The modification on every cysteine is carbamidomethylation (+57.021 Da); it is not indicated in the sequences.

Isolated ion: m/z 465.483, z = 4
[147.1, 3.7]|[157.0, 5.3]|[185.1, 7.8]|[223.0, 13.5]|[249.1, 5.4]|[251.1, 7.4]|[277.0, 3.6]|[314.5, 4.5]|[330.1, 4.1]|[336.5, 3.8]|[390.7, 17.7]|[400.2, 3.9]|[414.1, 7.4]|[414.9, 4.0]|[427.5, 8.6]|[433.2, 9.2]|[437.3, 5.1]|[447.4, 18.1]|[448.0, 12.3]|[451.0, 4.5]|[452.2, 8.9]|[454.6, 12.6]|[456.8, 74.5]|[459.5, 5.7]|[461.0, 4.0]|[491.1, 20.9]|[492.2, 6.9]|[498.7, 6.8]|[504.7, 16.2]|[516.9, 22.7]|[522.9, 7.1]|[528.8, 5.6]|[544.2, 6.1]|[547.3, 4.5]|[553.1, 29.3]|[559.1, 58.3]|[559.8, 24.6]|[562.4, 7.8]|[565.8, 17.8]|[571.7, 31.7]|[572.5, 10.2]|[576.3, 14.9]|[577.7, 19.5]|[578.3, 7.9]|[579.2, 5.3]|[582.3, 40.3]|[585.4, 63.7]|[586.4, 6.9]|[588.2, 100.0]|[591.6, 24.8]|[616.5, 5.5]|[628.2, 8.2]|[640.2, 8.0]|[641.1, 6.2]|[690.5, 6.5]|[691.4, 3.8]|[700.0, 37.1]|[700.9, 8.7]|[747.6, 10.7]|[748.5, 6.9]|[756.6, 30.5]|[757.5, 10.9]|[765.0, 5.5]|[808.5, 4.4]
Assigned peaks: 147.1: y1; 157.0: a2; 185.1: b2; 330.1: b3-H2O; 390.7: y9+++; 491.1: y4; 492.2: y4 13C; 504.7: y12+++; 516.9: y8++; 544.2: b5-H2O; 559.1: y13+++; 559.8: b9++; 562.4: b5; 571.7: b14+++; 576.3: y9-H2O++; 585.4: y9++; 588.2: y14+++; 616.5: b10++; 628.2: y5; 700.0: y11++; 747.6: y12-H2O++; 756.6: y12++
Putative peptide: PSYLTQHYQLHSQEK (0.99)
Modified residues: none; Formula: C83H123N23O26; Calculated monoisotopic mass: 1857.9010 Da; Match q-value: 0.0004

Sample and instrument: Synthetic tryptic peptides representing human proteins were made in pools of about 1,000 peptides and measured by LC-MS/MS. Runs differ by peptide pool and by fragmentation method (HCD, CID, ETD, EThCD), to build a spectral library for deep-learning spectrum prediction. Recorded for this sample: run type: standard; material: synthetic tryptic peptide pool. Instrument = Orbitrap Fusion ETD; fragmentation = CID. MS2 resolution: low (0.5 m/z tolerance). Material: synthetic peptides.